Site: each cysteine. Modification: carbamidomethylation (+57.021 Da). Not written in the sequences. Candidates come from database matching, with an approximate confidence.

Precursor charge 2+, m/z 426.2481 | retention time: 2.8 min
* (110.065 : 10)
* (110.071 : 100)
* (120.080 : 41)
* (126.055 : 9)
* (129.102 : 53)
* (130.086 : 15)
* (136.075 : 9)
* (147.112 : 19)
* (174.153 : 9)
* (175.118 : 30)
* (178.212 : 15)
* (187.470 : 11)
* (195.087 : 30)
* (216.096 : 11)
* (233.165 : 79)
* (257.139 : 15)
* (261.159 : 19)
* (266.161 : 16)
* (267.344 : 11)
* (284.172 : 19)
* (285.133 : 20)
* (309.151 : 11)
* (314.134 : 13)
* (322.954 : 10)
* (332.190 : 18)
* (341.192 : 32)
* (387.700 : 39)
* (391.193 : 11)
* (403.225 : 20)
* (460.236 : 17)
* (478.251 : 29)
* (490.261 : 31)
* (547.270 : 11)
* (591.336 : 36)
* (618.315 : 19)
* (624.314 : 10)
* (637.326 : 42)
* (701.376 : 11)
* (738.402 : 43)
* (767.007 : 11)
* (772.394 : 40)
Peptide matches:
#1 IFIHGHK: 99%
Chemical formula: C41H62N12O8
Monoisotopic mass: 850.4814 Da
Matched intensity: 53%
Backbone bonds with an ion: 6 of 6
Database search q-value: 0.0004
Neutral mass: 850.482 Da
Order not fixed by the main ion series: none
Ions assigned:
* (110.065 : 10) <unassigned>
* (110.071 : 100) <imm(H)>
* (120.080 : 41) <imm(F)>
* (126.055 : 9) <unassigned>
* (129.102 : 53) <y1-H2O>
* (130.086 : 15) <y1-NH3>
* (136.075 : 9) <unassigned>
* (147.112 : 19) <y1>
* (174.153 : 9) <unassigned>
* (175.118 : 30) <unassigned>
* (178.212 : 15) <unassigned>
* (187.470 : 11) <unassigned>
* (195.087 : 30) <int(HG)>
* (216.096 : 11) <unassigned>
* (233.165 : 79) <a2>
* (257.139 : 15) <unassigned>
* (261.159 : 19) <b2>
* (266.161 : 16) <y2-H2O>
* (267.344 : 11) <unassigned>
* (284.172 : 19) <y2>
* (285.133 : 20) <unassigned>
* (309.151 : 11) <unassigned>
* (314.134 : 13) <unassigned>
* (322.954 : 10) <unassigned>
* (332.190 : 18) <unassigned>
* (341.192 : 32) <y3>
* (387.700 : 39) <unassigned>
* (391.193 : 11) <unassigned>
* (403.225 : 20) <unassigned>
* (460.236 : 17) <unassigned>
* (478.251 : 29) <y4>
* (490.261 : 31) <unassigned>
* (547.270 : 11) <unassigned>
* (591.336 : 36) <y5>
* (618.315 : 19) <unassigned>
* (624.314 : 10) <unassigned>
* (637.326 : 42) <unassigned>
* (701.376 : 11) <unassigned>
* (738.402 : 43) <y6>
* (767.007 : 11) <unassigned>
* (772.394 : 40) <unassigned>

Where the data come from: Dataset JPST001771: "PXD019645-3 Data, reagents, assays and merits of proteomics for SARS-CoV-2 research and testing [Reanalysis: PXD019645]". Conditions of this sample: material: cells. Protein digestion was performed with trypsin. Spectrometer: Orbitrap Fusion Lumos.